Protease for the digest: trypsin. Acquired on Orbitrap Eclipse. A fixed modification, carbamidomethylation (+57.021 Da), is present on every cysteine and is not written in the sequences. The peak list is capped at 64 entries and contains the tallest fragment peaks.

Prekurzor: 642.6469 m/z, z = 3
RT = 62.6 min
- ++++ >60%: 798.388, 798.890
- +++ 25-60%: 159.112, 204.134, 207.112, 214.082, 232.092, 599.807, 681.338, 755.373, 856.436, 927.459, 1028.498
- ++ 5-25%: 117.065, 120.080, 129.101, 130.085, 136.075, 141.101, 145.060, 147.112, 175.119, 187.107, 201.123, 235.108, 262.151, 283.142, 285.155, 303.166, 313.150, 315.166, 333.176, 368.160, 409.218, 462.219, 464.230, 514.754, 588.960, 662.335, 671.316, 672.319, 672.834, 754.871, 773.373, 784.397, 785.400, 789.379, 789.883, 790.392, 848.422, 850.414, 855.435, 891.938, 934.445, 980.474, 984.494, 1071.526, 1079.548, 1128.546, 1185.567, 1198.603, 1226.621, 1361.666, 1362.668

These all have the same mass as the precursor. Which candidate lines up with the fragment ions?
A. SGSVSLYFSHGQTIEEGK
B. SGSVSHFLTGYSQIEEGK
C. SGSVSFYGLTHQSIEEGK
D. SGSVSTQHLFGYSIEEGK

C. Totals of matched b and y ions: 8 for A, 9 for B, 18 for C and 9 for D.

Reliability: 0.99
Peak identities: 798.890 -> y14²⁺+i, 798.388 -> y14²⁺, 681.338 -> y12²⁺, 927.459 -> y8, 214.082 -> b3-H2O, 232.092 -> b3, 755.373 -> y13²⁺+i, 204.134 -> y2, 1028.498 -> y9, 599.807 -> y11²⁺, 207.112 -> SF-CO internal, 1198.603 -> y11, 754.871 -> y13²⁺, 790.392 -> y7, 136.075 -> immonium Y, 662.335 -> y6, 145.060 -> b2, 129.101 -> y1-H2O, 120.080 -> immonium F, 313.150 -> b4-H2O, 333.176 -> y3, 315.166 -> y3-H2O, 117.065 -> a2, 187.107 -> y2-NH3, 462.219 -> y4, 789.883 -> y14-H2O²⁺+i, 201.123 -> SI internal, 1362.668 -> y12+i, 409.218 -> GLTH internal, 1361.666 -> y12, 235.108 -> SF internal, 464.230 -> y8²⁺, 789.379 -> y14-H2O²⁺, 514.754 -> y9²⁺, 147.112 -> y1, 130.085 -> y1-NH3, 773.373 -> y7-NH3, 368.160 -> FYG internal